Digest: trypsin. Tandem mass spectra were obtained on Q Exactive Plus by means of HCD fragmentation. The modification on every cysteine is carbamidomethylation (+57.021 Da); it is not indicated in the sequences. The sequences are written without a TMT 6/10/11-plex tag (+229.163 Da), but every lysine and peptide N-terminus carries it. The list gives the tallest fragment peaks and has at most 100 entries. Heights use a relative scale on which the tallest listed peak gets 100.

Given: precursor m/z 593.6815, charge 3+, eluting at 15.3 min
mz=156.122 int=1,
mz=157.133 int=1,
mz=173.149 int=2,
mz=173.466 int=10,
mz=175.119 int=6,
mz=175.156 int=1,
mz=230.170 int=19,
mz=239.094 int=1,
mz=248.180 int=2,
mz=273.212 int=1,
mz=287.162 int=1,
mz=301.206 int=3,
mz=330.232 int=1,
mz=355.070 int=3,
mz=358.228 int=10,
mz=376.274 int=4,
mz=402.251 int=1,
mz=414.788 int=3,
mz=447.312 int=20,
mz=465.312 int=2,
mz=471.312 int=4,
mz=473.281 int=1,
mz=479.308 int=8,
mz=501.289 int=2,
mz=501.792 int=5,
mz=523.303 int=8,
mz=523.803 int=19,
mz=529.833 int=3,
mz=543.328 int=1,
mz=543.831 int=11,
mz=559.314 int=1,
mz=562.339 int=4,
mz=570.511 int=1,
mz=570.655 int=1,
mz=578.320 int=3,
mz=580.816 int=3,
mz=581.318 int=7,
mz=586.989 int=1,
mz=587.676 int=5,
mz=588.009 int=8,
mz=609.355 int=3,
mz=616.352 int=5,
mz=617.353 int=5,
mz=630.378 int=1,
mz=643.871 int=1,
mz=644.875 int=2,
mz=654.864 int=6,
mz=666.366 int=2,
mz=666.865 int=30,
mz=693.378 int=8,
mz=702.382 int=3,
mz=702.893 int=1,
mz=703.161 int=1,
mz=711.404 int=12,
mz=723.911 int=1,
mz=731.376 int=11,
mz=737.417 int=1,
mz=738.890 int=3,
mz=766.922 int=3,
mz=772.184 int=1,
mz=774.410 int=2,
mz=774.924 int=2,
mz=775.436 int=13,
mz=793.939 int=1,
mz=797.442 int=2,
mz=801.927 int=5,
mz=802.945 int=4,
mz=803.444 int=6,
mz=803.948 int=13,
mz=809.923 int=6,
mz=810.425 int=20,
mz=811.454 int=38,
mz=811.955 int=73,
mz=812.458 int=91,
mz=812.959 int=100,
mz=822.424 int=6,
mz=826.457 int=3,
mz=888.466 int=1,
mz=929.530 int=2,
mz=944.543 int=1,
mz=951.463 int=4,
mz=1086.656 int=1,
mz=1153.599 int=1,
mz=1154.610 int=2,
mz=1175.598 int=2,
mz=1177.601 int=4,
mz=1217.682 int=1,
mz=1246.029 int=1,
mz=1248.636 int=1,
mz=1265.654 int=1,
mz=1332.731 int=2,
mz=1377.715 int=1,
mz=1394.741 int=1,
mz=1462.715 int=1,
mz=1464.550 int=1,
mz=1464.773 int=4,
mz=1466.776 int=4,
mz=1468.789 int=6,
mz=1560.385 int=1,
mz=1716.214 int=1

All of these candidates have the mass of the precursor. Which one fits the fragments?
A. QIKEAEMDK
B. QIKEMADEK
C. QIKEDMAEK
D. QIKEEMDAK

Candidate D, QIKEEMDAK.

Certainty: secure, 99%
Annotated peaks: 230.170: whole tag, 330.232: a1, 358.228: b1, 376.274: y1, 414.788: b3++, 447.312: y2, 471.312: b2, 479.308: b4++, 543.831: b5++, 562.339: y3, 587.676: parent-H2O+++, 588.009: parent-NH3+++, 609.355: b6++, 616.352: internal KEE, 654.864: y7++, 666.865: b7++, 693.378: y4, 702.382: b8++, 702.893: y8-NH3++, 711.404: y8++, 822.424: y5, 951.463: y6, 1086.656: b5, 1217.682: b6, 1332.731: b7